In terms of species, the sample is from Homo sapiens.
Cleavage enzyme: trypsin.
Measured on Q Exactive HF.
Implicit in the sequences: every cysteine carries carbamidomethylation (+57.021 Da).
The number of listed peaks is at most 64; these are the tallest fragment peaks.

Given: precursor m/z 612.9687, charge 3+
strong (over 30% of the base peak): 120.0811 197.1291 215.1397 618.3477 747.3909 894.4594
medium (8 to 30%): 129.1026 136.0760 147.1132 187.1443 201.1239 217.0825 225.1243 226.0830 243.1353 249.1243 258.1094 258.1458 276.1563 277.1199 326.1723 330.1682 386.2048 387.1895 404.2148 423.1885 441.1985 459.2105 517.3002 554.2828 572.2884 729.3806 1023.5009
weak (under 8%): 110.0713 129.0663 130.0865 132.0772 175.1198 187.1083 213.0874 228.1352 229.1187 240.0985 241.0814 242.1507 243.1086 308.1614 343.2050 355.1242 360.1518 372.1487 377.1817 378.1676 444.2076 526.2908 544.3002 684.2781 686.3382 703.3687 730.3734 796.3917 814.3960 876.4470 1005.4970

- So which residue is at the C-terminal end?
  Lysine, written K.

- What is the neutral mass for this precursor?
  Multiplying (m/z − 1.00728) by 3 gives a neutral mass of 1835.884 Da.

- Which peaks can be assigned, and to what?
  * 147.1132 = y1
* 276.1563 = y2
* 404.2148 = y3
* 517.3002 = y4
* 618.3477 = y5
* 747.3909 = y6
* 894.4594 = y7
* 1023.5009 = y8
* 243.1353 = b2
* 459.2105 = b4
* 686.3382 = b6
* 814.3960 = b7
* 129.1026 = y1-H2O
* 130.0865 = y1-NH3
* 258.1458 = y2-H2O
* 386.2048 = y3-H2O
* 387.1895 = y3-NH3
* 729.3806 = y6-H2O
* 876.4470 = y7-H2O
* 1005.4970 = y8-H2O
* 225.1243 = b2-H2O
* 326.1723 = b3-H2O
* 441.1985 = b4-H2O
* 554.2828 = b5-H2O
* 796.3917 = b7-H2O
* 215.1397 = a2
* 201.1239 = int(DL-CO)
* 217.0825 = int(TD)
* 228.1352 = int(LN)
* 229.1187 = int(DL)
* 240.0985 = int(QE-H2O)
* 242.1507 = int(LQ)
* 243.1086 = int(NQ)
* 249.1243 = int(EF-CO)
* 258.1094 = int(QE)
* 277.1199 = int(EF)
* 330.1682 = int(LTD)
* 378.1676 = int(FET)
* 444.2076 = int(TDLN)
* 120.0811 = immonium F

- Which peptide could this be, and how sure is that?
  1) ELTDLNQEFETLQEK, probability 99%